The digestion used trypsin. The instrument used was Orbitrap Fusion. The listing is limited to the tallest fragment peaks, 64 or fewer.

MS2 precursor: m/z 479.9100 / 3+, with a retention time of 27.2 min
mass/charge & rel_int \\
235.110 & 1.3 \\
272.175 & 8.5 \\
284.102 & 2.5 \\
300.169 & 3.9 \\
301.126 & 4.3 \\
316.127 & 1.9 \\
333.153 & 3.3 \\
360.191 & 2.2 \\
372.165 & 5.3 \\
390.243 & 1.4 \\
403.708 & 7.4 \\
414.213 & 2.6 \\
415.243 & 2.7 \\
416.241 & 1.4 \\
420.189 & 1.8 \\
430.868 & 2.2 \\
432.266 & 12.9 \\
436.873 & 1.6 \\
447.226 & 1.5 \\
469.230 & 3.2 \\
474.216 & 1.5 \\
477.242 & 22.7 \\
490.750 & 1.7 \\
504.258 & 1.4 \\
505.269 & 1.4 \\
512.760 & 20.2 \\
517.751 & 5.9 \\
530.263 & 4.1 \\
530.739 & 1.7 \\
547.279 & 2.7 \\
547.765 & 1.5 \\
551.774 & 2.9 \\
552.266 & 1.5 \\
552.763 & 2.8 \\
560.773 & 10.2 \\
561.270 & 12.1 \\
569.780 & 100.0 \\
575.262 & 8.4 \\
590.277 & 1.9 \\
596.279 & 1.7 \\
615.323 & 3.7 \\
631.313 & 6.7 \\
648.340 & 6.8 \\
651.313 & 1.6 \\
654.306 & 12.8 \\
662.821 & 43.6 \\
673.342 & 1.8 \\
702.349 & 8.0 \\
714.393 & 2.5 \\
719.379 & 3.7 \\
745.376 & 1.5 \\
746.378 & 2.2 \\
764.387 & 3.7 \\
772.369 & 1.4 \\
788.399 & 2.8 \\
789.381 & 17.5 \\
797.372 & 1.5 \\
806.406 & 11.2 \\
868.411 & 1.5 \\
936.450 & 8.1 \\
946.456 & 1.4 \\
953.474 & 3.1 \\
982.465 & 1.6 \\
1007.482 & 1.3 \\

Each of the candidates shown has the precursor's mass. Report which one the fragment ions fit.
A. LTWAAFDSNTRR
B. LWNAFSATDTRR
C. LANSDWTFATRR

B, peptide LWNAFSATDTRR. Per candidate, the matched b and y ions number 2 for A, 13 for B and 2 for C.

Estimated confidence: 0.99
Fragment ions: [(432.266, "y(3)"), (648.340, "y(5)"), (719.379, "y(6)"), (360.191, "y(6)++"), (806.406, "y(7)"), (403.708, "y(7)++"), (953.474, "y(8)"), (477.242, "y(8)++"), (512.760, "y(9)++"), (569.780, "y(10)++"), (662.821, "y(11)++"), (300.169, "b(2)"), (414.213, "b(3)"), (415.243, "y(3)-NH3"), (530.263, "y(4)-NH3"), (631.313, "y(5)-NH3"), (702.349, "y(6)-NH3"), (788.399, "y(7)-H2O"), (789.381, "y(7)-NH3"), (936.450, "y(8)-NH3"), (1007.482, "y(9)-NH3"), (560.773, "y(10)-H2O++"), (561.270, "y(10)-NH3++"), (654.306, "y(11)-NH3++"), (772.369, "b(7)-H2O"), (272.175, "a(2)"), (301.126, "internal WN"), (333.153, "internal NAF"), (372.165, "internal WNA"), (420.189, "internal NAFS")]